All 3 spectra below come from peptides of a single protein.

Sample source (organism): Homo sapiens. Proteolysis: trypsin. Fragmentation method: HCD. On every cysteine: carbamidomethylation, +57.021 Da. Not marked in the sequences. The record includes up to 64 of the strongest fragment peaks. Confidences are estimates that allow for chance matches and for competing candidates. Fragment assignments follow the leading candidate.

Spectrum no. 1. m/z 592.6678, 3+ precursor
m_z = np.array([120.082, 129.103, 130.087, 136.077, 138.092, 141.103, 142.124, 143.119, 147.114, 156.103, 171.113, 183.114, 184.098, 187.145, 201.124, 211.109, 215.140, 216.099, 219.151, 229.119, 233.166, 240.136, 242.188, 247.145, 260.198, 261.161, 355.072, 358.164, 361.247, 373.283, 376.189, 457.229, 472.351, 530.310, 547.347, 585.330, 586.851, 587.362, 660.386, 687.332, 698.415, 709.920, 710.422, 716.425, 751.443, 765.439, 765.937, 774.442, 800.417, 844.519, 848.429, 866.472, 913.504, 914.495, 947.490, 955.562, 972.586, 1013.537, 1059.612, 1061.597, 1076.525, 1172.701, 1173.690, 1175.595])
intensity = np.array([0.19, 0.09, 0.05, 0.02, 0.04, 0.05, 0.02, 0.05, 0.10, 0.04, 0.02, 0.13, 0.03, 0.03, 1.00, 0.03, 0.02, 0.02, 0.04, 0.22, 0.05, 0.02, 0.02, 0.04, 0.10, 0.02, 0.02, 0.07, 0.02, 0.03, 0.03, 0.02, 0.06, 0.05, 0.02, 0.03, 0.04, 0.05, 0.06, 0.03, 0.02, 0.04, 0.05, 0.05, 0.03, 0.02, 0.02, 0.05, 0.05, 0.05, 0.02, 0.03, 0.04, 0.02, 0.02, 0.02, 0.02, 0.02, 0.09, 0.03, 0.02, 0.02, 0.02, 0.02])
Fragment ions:
147.114,y1
260.198,y2
373.283,y3
187.145,y3 2+
472.351,y4
716.425,y6
844.519,y7
972.586,y8
1059.612,y9
530.310,y9 2+
1172.701,y10
586.851,y10 2+
660.386,y11 2+
709.920,y12 2+
774.442,y13 2+
229.119,b2
358.164,b3
457.229,b4
129.103,y1-H2O
130.087,y1-NH3
242.188,y2-H2O
698.415,y6-H2O
765.439,y13-H2O 2+
211.109,b2-H2O
201.124,a2
216.099,int. SQ
219.151,int. VF-CO
233.166,int. FL-CO
247.145,int. VF
261.161,int. FL
376.189,int. EVF
120.082,F immonium
710.422,y12 2+ isotope
765.937,y13-H2O 2+ isotope
Possible identities:
  DLEVFLSQKEDVILK - very strong

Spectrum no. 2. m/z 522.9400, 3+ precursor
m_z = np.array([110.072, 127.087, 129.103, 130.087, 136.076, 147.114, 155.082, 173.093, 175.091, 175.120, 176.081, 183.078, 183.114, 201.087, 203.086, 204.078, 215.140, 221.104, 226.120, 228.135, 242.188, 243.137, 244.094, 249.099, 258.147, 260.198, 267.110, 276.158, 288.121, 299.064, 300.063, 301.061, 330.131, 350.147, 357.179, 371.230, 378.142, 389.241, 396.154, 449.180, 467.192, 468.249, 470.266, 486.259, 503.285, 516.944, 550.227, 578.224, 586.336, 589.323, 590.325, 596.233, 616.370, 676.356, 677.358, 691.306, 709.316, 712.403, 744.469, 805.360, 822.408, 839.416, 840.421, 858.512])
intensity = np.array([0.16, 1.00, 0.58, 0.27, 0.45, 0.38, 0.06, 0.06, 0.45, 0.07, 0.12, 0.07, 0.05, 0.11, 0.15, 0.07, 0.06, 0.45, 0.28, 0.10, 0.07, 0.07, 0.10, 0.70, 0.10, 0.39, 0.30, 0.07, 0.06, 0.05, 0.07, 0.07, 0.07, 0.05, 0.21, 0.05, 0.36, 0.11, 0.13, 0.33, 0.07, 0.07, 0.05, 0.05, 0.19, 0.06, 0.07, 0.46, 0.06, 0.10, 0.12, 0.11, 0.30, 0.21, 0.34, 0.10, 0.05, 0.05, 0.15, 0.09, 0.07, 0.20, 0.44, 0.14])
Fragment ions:
147.114,y1
260.198,y2
389.241,y3
503.285,y4
616.370,y5
744.469,y6
858.512,y7
586.336,y10 2+
267.110,b2
396.154,b3
467.192,b4
596.233,b5
709.316,b6
129.103,y1-H2O
130.087,y1-NH3
242.188,y2-H2O
371.230,y3-H2O
486.259,y4-NH3
249.099,b2-H2O
378.142,b3-H2O
449.180,b4-H2O
578.224,b5-H2O
691.306,b6-H2O
516.944,p-H2O 3+
173.093,int. EA-CO
183.078,int. EA-H2O
201.087,int. EA
215.140,int. EI-CO
228.135,int. IN
243.137,int. EI
244.094,int. NE
330.131,int. EAE
357.179,int. EIN
470.266,int. LNEL
110.072,H immonium
Possible identities:
  EHEAEINKLNELK - strong

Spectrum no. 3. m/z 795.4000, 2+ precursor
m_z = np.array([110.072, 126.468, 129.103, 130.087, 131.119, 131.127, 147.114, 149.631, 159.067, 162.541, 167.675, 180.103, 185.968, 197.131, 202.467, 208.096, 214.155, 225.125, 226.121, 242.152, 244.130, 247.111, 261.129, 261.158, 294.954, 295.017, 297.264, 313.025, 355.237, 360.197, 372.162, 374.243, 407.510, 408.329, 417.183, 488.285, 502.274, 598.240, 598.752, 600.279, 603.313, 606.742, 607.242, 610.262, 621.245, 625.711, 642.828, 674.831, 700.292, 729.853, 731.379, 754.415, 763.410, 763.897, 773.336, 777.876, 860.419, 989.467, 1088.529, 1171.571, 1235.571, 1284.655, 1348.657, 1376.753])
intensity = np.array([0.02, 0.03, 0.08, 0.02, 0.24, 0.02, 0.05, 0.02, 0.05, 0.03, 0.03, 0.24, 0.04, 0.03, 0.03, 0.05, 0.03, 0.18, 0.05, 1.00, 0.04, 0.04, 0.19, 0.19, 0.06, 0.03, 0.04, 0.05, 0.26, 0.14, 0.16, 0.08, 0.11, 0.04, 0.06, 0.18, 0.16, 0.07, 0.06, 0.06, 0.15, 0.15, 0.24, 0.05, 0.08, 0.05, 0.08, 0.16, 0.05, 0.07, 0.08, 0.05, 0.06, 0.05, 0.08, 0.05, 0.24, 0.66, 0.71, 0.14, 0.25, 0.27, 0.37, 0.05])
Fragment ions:
147.114,y1
261.158,y2
374.243,y3
488.285,y4
603.313,y5
731.379,y6
860.419,y7
989.467,y8
1088.529,y9
1235.571,y10
1348.657,y11
674.831,y11 2+
242.152,b2
355.237,b3
502.274,b4
129.103,y1-H2O
130.087,y1-NH3
244.130,y2-NH3
1171.571,y10-CH4SO
1284.655,y11-CH4SO
642.828,y11-CH4SO 2+
729.853,y12-H2O 2+
225.125,b2-NH3
214.155,a2
247.111,int. M[Oxidation]V
261.129,int. LM[Oxidation]
360.197,int. LM[Oxidation]V
Possible identities:
  LQLM[Oxidation]VEEQDNLNK - very strong

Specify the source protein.
GRIP and coiled-coil domain-containing protein 2 (GCC2, Q8IWJ2).